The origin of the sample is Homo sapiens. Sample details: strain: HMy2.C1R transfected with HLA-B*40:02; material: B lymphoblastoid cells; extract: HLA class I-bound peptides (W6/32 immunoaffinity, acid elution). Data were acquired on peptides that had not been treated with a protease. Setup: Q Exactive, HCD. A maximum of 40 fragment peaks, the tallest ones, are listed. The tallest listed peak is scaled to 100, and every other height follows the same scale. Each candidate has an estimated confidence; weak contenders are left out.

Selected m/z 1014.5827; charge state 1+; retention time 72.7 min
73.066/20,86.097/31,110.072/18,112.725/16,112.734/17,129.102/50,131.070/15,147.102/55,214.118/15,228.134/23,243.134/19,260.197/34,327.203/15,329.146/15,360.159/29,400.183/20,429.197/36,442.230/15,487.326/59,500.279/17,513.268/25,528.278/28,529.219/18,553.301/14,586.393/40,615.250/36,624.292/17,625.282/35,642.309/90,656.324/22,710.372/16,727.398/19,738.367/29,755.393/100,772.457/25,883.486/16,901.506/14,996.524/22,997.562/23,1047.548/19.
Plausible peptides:
1. LEADVNIKL | very strong, 99%
Modifications: none
Elemental formula: C45H79N11O15
Mass error: -0.3 ppm
Bond coverage: 7 of 8
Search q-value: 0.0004
Species: Homo sapiens
Neutral mass: 1013.575 Da
Annotated peaks: 86.097 (Imm-L/I), 214.118 (internal-VN), 228.134 (internal-NI), 243.134 (b2), 260.197 (y2), 327.203 (internal-VNI), 329.146 (internal-DVN), 400.183 (internal-ADVN), 429.197 (b4), 442.230 (internal-DVNI), 487.326 (y4), 586.393 (y5), 624.292 (b6-18), 625.282 (b6-17), 642.309 (b6), 727.398 (a7), 738.367 (b7-17), 755.393 (b7), 772.457 (y7), 883.486 (b8), 901.506 (y8), 997.562 (parent-17)